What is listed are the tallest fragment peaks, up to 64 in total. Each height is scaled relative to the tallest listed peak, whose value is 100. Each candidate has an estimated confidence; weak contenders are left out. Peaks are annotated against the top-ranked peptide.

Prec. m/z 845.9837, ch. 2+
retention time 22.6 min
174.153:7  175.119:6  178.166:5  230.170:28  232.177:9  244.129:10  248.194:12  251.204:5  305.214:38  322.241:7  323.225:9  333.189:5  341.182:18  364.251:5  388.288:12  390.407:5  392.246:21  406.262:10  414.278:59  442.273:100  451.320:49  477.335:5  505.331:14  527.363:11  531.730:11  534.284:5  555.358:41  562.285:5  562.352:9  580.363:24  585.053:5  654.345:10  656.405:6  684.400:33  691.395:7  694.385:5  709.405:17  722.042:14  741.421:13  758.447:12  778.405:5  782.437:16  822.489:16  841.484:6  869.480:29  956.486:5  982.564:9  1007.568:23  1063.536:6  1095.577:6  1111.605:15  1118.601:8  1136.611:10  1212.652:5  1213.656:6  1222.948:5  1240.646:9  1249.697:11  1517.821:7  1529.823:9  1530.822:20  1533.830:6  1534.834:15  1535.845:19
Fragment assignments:
y1 451.320
y2 580.363
y3 709.405
y4 822.489
y6 1007.568
y7 1136.611
y8 1249.697
b1 442.273
b2 555.358
b3 684.400
b4 741.421
b5 869.480
b6 982.564
b7 1111.605
b8 1240.646
y2-H2O 562.352
y3-H2O 691.395
y7-H2O 1118.601
a1 414.278
a2 527.363
a3 656.405
a5 841.484
a8 1212.652
intact tag 305.214
a8+i 1213.656
Putative peptide: [TMTpro]-HLEGQLEEK[TMTpro]
Probability correct: 99%
Formula: C62[13C]14H125N15[15N]4O23 | Source protein: PTPRF interacting protein alpha 2 (Ppfia2, A0A8I6AM56) | Residues: 440-448 | Organism: Rattus norvegicus | Neutral mass: 1689.953 Da

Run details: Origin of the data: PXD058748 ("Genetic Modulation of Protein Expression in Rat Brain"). Biological source: Rattus norvegicus. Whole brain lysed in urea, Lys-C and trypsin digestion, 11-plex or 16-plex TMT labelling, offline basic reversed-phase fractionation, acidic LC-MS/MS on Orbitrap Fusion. The sample: material: whole brain. For digestion, trypsin was used. The mass spectrometer used was Orbitrap Fusion, with HCD as the fragmentation method.